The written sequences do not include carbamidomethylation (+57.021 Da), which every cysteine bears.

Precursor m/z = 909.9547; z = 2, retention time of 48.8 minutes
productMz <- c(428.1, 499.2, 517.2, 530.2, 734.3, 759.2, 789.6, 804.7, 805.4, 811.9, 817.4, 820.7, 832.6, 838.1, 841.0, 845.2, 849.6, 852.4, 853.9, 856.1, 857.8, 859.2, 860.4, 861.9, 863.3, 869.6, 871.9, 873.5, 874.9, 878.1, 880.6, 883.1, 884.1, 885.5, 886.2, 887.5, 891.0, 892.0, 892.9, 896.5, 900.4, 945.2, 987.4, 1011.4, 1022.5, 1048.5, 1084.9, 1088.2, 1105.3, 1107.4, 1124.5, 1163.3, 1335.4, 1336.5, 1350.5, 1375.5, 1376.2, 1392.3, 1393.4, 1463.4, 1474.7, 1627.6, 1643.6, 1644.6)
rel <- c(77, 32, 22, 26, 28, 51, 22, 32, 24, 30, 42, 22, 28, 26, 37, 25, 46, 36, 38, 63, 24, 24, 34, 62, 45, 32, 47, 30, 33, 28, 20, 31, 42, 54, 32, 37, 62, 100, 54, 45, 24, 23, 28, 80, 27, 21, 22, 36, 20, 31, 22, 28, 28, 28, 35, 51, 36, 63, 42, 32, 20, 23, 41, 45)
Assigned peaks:
y5	530.2
y7 +GM[Oxidation]	734.3
y8 +Q[Deamidated]	863.3
y12	1163.3
b10	885.5
b16	1474.7
y8-18	845.2
b13-18	1124.5
b18-17	1627.6
Proposed peptides:
* AIAVLTSGGDAQ[Deamidated]GM[Oxidation]NAAVR (15%)
* AIAVLTSGGDAQGM[Oxidation]NAAVR as its M+1 isotope (10%)
* NAYEESLDHLETLKR as its M+1 isotope (5%)

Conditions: Proteins were digested with trypsin. These are CID spectra. Expect fragment mass errors of up to 0.5 m/z.